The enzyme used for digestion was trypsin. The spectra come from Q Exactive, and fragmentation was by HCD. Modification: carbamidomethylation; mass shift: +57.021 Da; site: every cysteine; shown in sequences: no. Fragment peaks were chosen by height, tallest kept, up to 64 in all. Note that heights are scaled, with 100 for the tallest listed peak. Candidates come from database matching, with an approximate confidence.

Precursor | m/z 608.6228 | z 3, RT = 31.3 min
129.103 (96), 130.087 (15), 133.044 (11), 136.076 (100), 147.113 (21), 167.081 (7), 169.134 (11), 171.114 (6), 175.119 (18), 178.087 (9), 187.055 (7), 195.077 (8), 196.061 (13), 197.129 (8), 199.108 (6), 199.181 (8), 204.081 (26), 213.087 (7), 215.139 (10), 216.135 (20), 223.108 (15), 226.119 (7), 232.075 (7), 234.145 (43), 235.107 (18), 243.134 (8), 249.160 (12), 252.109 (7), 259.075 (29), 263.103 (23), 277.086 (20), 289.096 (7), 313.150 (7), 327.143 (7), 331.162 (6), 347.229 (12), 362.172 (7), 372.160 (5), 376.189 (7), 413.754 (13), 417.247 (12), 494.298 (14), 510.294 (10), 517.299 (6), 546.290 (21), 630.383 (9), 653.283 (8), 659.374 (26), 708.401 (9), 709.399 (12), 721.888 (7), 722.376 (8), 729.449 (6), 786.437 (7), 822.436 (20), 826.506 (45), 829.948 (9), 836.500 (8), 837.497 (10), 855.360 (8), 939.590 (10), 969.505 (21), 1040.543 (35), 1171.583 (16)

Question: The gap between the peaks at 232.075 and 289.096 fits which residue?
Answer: The spacing comes out at 57.021. That corresponds to glycine (G), residue mass 57.021.

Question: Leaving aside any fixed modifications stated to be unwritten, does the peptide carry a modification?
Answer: Negative.

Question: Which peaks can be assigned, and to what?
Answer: 136.076 (imm. Y); 1040.543 (y8); 204.081 (a2); 659.374 (y5); 969.505 (y7); 546.290 (y4); 822.436 (y6); 175.119 (y1); 1171.583 (y9); 417.247 (y3); 133.044 (a1); 653.283 (b6); 855.360 (b8); 289.096 (b3); 327.143 (b6^2+); 232.075 (b2)

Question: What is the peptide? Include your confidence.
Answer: CAGINHMAFYLELER (secure)

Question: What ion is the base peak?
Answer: m/z 136.076 is assigned as imm. Y, that is, the immonium ion of tyrosine.

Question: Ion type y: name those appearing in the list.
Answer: y1, y3, y4, y5, y6, y7, y8 and y9.